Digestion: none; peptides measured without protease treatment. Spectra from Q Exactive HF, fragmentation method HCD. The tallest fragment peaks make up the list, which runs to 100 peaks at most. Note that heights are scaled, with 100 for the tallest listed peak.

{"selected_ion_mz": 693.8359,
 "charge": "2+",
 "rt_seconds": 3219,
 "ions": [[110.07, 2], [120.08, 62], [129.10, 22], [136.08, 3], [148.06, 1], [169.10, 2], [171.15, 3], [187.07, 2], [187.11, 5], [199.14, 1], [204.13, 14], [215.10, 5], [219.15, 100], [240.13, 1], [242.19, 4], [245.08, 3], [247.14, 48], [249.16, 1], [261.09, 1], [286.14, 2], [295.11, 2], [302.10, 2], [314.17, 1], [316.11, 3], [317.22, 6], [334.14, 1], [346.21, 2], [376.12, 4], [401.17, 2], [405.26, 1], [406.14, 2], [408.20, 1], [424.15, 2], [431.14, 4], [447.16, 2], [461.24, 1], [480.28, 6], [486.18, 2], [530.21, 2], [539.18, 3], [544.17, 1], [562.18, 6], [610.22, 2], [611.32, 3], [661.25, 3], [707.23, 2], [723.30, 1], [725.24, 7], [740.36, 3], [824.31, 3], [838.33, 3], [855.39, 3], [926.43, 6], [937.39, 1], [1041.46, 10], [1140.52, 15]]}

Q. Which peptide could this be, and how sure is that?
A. FVVDADEMYLKG
Confidence: near certain
Next best: nothing close

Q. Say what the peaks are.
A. y2 at 204.13; y3 at 317.22; y4 at 480.28; y5 at 611.32; y6 at 740.36; y7 at 855.39; y8 at 926.43; y9 at 1041.46; y10 at 1140.52; b2 at 247.14; b3 at 346.21; b4 at 461.24; y2-NH3 at 187.11; a2 at 219.15; VV-CO internal at 171.15; DA internal at 187.07; VV internal at 199.14; VD internal at 215.10; LK internal at 242.19; DE internal at 245.08; EM internal at 261.09; VDA internal at 286.14; MY internal at 295.11; DAD internal at 302.10; VVD internal at 314.17; ADE internal at 316.11; DEM internal at 376.12; VDAD internal at 401.17; EMY-H2O internal at 406.14; MYL internal at 408.20; EMY internal at 424.15; DADE internal at 431.14; ADEM internal at 447.16; DEMY internal at 539.18; imm(F) at 120.08; imm(Y) at 136.08

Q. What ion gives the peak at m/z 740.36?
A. The peak at m/z 740.36 comes from y6, that is, the last 6 residues (EMYLKG), charge 1+.